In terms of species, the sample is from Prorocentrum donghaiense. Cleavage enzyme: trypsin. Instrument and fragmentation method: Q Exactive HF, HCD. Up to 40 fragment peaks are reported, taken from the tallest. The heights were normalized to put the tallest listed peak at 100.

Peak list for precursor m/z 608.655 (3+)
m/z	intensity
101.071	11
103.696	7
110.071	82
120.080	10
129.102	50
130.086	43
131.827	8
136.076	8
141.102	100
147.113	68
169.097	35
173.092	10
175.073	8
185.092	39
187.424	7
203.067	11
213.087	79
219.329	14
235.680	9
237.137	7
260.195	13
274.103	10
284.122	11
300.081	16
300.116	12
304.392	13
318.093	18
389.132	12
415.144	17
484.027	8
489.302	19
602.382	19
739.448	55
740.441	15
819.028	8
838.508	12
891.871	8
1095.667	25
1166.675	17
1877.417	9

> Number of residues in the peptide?
The peptide has 18 residues.

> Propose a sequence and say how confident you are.
APDSDATASGLVHITQIK (confidence 99%)

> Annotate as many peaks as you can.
{"101.071": "Imm-Q", "110.071": "Imm-H", "129.102": "y1-H2O", "130.086": "y1-NH3", "141.102": "a2", "147.113": "y1", "169.097": "b2", "173.092": "internal AT", "185.092": "internal PD-CO", "203.067": "internal DS", "213.087": "internal PD", "260.195": "y2", "274.103": "internal SDA", "284.122": "b3", "300.081": "internal DSD-H2O", "300.116": "internal PDS", "318.093": "internal DSD", "415.144": "internal PDSD", "489.302": "y4", "602.382": "y5", "739.448": "y6", "838.508": "y7", "1095.667": "y10", "1166.675": "y11"}

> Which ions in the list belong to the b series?
b2 and b3.

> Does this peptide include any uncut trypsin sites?
Count: 0.

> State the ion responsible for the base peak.
The peak at m/z 141.102 is assigned to a2, which represents the first 2 residues (AP), charge 1+, minus CO.

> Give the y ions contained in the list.
y1, y2, y4, y5, y6, y7, y10 and y11.